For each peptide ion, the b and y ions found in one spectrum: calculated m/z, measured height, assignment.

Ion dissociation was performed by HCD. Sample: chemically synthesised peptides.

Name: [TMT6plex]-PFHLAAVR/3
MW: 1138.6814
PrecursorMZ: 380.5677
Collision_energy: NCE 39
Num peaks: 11
175.12 40 y1
274.19 2 y2
306.18 10 b3++
327.22 5 b1
345.22 12 y3
362.72 2 b4++
416.26 64 y4
474.29 100 b2
529.35 31 y5
611.35 14 b3
666.40 2 y6

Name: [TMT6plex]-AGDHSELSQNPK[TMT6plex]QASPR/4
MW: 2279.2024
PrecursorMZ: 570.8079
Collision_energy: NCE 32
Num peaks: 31
175.12 10 y1
272.17 7 y2
301.21 4 b1
305.66 55 b4++
338.21 1 y7+++
349.18 38 b5++
358.23 4 b2
359.20 6 y3
413.70 36 b6++
430.24 6 y4
458.28 2 y6++
470.24 8 b7++
473.26 100 b3
506.81 37 y7++
513.76 4 b8++
558.30 10 y5
563.83 15 y8++
577.79 2 b9++
610.31 15 b4
627.86 11 y9++
634.81 3 b10++
671.38 43 y10++
697.35 4 b5
702.70 3 b16+++
727.92 27 y11++
792.44 16 y12++
826.39 6 b6
835.95 17 y13++
939.47 2 b7
1012.61 7 y7
1126.65 2 y8

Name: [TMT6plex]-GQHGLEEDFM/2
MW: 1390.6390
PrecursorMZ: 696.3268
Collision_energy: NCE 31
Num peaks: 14
150.06 2 y1
297.13 6 y2
361.71 13 b5++
415.25 6 b2
426.23 25 b6++
490.75 19 b7++
548.27 100 b8++
552.31 12 b3
609.33 7 b4
621.80 9 b9++
722.41 7 b5
851.46 3 b6
980.50 2 b7
1095.53 5 b8

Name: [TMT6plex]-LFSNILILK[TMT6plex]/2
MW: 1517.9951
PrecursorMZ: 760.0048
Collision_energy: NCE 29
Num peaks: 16
343.25 98 b1
376.28 86 y1
489.36 100 y2
490.32 52 b2
577.35 25 b3
602.44 65 y3
691.40 41 b4
715.53 91 y4
804.48 85 b5
828.61 21 y5
917.57 64 b6
942.65 20 y6
1029.69 41 y7
1030.65 81 b7
1143.73 40 b8
1176.76 65 y8

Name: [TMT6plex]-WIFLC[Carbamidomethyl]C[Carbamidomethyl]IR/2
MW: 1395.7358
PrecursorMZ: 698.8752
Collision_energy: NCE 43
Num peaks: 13
175.12 83 y1
288.20 16 y2
416.25 100 b1
448.23 19 y3
529.33 83 b2
608.26 15 y4
676.40 88 b3
721.35 20 y5
789.49 48 b4
868.42 38 y6
949.52 11 b5
981.50 34 y7
1109.55 4 b6

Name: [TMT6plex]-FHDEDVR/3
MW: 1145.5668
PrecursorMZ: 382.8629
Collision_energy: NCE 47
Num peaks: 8
175.12 79 y1
257.65 13 b2++
274.19 100 y2
315.17 5 b3++
377.24 66 b1
389.21 5 y3
514.30 5 b2
633.28 3 y5

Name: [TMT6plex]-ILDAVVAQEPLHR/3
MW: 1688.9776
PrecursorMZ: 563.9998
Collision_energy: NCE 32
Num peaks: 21
175.12 9 y1
261.66 8 y4++
312.18 5 y2
343.25 3 b1
390.21 3 y6++
425.26 3 y3
425.73 10 y7++
456.34 1 b2
475.26 6 y8++
522.31 58 y4
571.37 19 b3
642.40 67 b4
651.36 26 y5
741.47 100 b5
779.42 33 y6
840.54 26 b6
850.45 47 y7
911.58 11 b7
949.52 17 y8
1039.63 2 b8
1168.68 2 b9

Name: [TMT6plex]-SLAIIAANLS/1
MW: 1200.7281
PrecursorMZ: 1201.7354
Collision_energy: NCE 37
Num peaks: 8
317.20 14 b1
430.29 28 b2
501.32 100 b3
614.41 80 b4
727.49 37 b5
798.53 25 b6
869.57 9 b7
983.61 5 b8

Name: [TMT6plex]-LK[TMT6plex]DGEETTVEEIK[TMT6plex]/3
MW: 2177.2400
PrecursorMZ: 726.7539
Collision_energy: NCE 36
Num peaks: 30
343.25 6 b1
350.76 7 b2++
376.28 64 y1
408.27 100 b3++
436.78 2 b4++
489.36 42 y2
501.31 31 b5++
565.83 45 b6++
616.35 42 b7++
618.40 45 y3
666.87 68 b8++
700.51 2 b2
716.41 31 b9++
747.45 68 y4
780.93 36 b10++
815.54 9 b3
845.45 37 b11++
846.51 28 y5
872.56 1 b4
901.99 6 b12++
918.50 8 y12++
947.56 14 y6
1048.61 11 y7
1130.65 7 b6
1177.65 5 y8
1231.69 2 b7
1332.74 6 b8
1363.72 12 y10
1431.81 2 b9
1689.89 2 b11

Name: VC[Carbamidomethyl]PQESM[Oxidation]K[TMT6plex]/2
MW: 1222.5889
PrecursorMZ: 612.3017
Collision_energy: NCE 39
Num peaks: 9
260.11 62 b2
376.28 100 y1
434.23 8 y5++
482.75 81 y6++
523.31 33 y2
610.34 96 y3
739.39 94 y4
867.44 25 y5
964.50 48 y6